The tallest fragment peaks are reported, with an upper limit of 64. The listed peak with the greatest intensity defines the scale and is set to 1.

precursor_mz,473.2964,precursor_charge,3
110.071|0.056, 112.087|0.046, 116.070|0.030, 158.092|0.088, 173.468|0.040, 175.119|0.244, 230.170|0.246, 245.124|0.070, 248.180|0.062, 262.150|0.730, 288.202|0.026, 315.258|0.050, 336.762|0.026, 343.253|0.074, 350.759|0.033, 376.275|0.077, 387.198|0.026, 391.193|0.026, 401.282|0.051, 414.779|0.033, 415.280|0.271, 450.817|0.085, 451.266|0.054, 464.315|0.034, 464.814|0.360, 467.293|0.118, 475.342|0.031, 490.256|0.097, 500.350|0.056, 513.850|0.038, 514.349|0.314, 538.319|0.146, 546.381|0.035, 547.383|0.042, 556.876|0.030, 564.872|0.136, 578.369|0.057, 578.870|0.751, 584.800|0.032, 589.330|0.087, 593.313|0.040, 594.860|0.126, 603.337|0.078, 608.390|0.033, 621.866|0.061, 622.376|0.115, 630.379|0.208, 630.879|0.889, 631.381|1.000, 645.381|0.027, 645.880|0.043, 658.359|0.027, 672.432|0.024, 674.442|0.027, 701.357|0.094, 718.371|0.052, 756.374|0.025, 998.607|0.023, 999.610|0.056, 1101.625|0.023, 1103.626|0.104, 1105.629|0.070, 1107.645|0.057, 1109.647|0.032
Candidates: {"(+229.16)-IK(+229.16)EVVESR": "secure"}
Mods: a TMT 6/10/11-plex tag on the N-terminus and a TMT 6/10/11-plex tag on K2; Monoisotopic mass: 1416.8706 Da; Matched intensity: 47%; Cleavages seen: 7 of 7; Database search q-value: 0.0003; From protein: FAD-dependent oxidoreductase 2 FAD-binding domain-containing protein (CTHT_0020680, G0S3E1); Residues: 434-441; Precursor neutral mass: 1416.867 Da; Residues the ladder does not order: none
Peak assignments:
175.12  y(1)+
262.15  y(2)+
391.19  y(3)+
490.26  y(4)+
589.33  y(5)+
718.37  y(6)+
538.32  y(7)++
343.25  b(1)+
350.76  b(2)++
415.28  b(3)++
464.81  b(4)++
514.35  b(5)++
578.87  b(6)++
158.09  y(1)-NH3+
245.12  y(2)-NH3+
315.26  a(1)+
467.29  p-H2O+++
112.09  R-NH3 immonium
230.17  cleaved tag

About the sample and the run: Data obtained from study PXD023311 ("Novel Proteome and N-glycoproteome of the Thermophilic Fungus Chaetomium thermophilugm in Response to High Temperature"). The sample originates from Thermochaetoides thermophila. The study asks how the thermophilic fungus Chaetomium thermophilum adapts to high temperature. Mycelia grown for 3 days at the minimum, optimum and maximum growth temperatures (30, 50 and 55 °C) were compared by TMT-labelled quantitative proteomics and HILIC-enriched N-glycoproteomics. Digestion: trypsin. Spectra were acquired by HCD fragmentation; the instrument was Q Exactive Plus.